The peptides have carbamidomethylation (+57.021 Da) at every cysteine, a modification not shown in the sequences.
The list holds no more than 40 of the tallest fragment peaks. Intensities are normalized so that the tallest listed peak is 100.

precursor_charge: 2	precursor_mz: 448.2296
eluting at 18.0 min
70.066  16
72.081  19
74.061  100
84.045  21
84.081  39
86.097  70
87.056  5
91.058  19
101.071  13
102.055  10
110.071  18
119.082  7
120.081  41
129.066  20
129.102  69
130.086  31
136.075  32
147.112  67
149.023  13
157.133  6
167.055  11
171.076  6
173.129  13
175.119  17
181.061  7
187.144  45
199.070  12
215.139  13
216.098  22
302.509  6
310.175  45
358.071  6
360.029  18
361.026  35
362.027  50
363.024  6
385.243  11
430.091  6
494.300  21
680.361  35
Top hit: TNGEAIYK
Certainty: 0.99
Modifications: none | Calculated mass: 894.4447 Da | Mass error: -0.1 ppm | Bond coverage: 4 of 7 | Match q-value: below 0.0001 | From protein: Putative alpha-L-fucosidase (100121222, A0A7M7LJH5) | Observed mass: 894.445 Da
Peak labels:
a1: 74.061
immonium E-H2O: 84.045
immonium K-NH3: 84.081
immonium L/I: 86.097
immonium N: 87.056
immonium E: 102.055
y1-H2O: 129.102
y1-NH3: 130.086
immonium Y: 136.075
y1: 147.112
b2-NH3: 199.070
b2: 216.098
y2: 310.175
y4: 494.300
y6: 680.361

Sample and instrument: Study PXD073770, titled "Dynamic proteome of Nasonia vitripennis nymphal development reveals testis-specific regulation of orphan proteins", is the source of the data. Taxon: Nasonia vitripennis. The protein sample was treated with trypsin for digestion. Instrument of acquisition: Q Exactive HF.